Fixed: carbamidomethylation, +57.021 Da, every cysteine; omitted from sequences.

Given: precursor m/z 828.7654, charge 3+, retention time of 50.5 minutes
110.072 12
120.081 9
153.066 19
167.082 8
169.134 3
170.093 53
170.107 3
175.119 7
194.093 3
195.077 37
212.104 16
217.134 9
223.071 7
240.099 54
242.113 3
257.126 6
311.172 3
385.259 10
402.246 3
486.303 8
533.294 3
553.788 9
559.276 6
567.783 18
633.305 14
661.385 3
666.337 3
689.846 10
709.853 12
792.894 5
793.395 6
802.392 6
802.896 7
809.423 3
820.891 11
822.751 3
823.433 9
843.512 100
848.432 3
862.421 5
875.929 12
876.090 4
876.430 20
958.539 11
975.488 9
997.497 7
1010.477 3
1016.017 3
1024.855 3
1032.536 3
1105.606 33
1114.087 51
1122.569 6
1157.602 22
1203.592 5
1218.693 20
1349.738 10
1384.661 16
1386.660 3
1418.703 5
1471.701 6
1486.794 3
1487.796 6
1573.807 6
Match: [Acetyl]-QSPVNIETSHMIFDPFLTPLR
Confidence: very likely, 90%
PTMs: acetylation on the N-terminus
Elemental formula: C113H174N28O33S
Monoisotopic mass: 2483.2519 Da
Precursor error: +9.0 ppm
Bond coverage: 12 of 20
Species: Homo sapiens
Measured neutral mass: 2483.274 Da
Peak labels: 175.119 y(1); 385.259 y(3); 486.303 y(4); 843.512 y(7); 958.539 y(8); 1105.606 y(9); 1218.693 y(10); 1349.738 y(11); 1486.794 y(12); 1016.017 y(17)++; 1114.087 y(19)++; 1157.602 y(20)++; 240.099 b(2)-H2O; 822.751 parent-H2O+++; 311.172 PVN internal; 110.072 immonium H; 120.081 immonium F

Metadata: Species: Homo sapiens. The proteins underwent trypsin digestion. These are HCD spectra.